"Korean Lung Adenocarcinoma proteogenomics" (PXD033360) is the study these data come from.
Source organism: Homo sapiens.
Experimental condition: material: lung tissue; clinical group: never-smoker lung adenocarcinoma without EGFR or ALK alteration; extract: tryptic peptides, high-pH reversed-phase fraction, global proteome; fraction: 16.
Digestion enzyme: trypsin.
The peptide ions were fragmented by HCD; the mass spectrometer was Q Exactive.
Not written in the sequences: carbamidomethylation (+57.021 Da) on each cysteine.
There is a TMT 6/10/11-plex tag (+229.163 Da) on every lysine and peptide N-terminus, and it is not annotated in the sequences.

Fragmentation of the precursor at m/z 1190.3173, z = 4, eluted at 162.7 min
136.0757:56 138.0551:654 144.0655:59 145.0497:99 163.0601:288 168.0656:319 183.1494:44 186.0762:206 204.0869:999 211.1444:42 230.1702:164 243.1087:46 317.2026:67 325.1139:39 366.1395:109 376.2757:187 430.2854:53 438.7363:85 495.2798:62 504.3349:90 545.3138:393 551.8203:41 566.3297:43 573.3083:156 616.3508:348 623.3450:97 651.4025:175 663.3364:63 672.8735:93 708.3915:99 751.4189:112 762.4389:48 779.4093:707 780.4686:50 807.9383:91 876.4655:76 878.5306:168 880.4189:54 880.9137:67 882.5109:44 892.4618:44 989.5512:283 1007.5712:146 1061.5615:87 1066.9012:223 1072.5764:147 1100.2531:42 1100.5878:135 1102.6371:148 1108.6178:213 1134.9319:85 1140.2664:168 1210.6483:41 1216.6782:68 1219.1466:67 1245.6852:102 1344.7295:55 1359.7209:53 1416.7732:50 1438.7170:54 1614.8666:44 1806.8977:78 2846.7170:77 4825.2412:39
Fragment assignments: 376.2757: y1 +K | 504.3349: y2 +Q | 651.4025: y3 +F | 878.5306: y5 +VQ | 1007.5712: y6 +E | 1108.6178: y7 +T | 1245.6852: y8 +H | 623.3450: y8²⁺ | 1359.7209: y9 +N | 317.2026: b1 +S | 430.2854: b2 +L | 545.3138: b3 +D | 616.3508: b4 +A | 779.4093: b5 +Y | 876.4655: b6 +P | 989.5512: b7 +I | 1102.6371: b8 +L | 1216.6782: b9 +N | 1344.7295: b10 +Q | 1614.8666: b13 +AQA | 762.4389: y4-NH3 | 495.2798: y6-H2O²⁺ | 892.4618: y13-NH3²⁺ | 1210.6483: y19-NH3²⁺ | 751.4189: a5 | 138.0551: ox HexNAc fragment | 144.0655: ox HexNAc fragment | 168.0656: ox HexNAc-2H2O | 186.0762: ox HexNAc-H2O | 204.0869: ox HexNAc | 366.1395: ox HexHexNAc | 1072.5764: Y0³⁺ | 1140.2664: Y1³⁺ | 183.1494: internal PI-CO | 211.1444: internal PI | 243.1087: internal NQ | 566.3297: internal PILNQ | 136.0757: imm(Y) | 230.1702: whole tag
Call: SLDAYPILNQAQALEN[+1540.5285]HTEVQFQK with an M+2 precursor
Conf.: good, 90%
Theoretical neutral mass: 4755.2313 Da | Cleavages seen: 19 of 23 | Protein's organism: Homo sapiens | Residues the ladder does not order: A11-A13, L14-E15, V20-Q21